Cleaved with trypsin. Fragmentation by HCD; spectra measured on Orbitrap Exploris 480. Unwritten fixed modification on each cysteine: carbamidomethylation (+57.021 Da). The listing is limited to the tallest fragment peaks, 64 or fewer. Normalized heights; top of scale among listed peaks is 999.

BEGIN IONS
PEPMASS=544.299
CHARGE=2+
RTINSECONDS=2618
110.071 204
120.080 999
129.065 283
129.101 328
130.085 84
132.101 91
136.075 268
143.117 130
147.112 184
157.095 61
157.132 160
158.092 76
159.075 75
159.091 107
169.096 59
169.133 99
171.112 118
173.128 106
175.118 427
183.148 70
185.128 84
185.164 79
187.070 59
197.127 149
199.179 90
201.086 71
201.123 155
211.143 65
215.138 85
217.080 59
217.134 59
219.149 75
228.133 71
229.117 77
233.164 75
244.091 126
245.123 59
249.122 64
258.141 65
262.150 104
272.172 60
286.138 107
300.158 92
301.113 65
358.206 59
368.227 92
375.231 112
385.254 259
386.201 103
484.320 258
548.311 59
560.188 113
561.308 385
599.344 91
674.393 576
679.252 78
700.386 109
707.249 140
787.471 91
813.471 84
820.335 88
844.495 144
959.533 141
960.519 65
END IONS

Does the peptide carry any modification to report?
No modification to report.

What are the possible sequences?
#1 GADGLLWLSR | 99%

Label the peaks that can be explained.
b2 129.065, y1-NH3 158.092, W immonium 159.091, y1 175.118, b3 244.091, y2-NH3 245.123, y2 262.150, int(DGL) 286.138, b4 301.113, y3-NH3 358.206, y3 375.231, y4 561.308, y5 674.393, y6 787.471, y7 844.495, y8 959.533

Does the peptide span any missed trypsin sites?
None.

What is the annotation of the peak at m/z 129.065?
Identity of m/z 129.065: b2 - the first 2 residues (GA), charge 1+.

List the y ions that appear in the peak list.
y1, y2, y3, y4, y5, y6, y7 and y8.